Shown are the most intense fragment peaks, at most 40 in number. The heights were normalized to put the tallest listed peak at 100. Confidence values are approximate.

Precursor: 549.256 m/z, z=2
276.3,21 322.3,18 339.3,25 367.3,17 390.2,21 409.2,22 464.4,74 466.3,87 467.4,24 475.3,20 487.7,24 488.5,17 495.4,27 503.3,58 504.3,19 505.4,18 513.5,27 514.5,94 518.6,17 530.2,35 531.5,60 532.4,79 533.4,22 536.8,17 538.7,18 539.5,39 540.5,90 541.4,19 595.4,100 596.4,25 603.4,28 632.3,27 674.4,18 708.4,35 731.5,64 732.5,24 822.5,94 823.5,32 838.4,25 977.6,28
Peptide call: C(+71.04)TNLEGSFR
Match probability: 75%
Observed mass: 1096.497 Da
Matched peaks: y2 (322.3); y3 (409.2); y4 (466.3); y5 (595.4); y6 (708.4); y7 (822.5); b2 (276.3); b3 (390.2); b4 (503.3); b5 (632.3); a4 (475.3); precursor-H2O^2+ (540.5); y4 13C (467.4); b4 13C (504.3); y5 13C (596.4); y7 13C (823.5)

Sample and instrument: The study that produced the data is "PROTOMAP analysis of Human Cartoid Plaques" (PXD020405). In terms of species, the sample is from Homo sapiens. The sample: material: carotid atherosclerotic plaque tissue; clinical group: carotid atherosclerosis; method: SDS-PAGE in-gel tryptic digest, label-free LC-MS/MS; fraction: gel band 1. The digestion used trypsin. Frag. method: CID. Fragment tolerance: 0.5 m/z.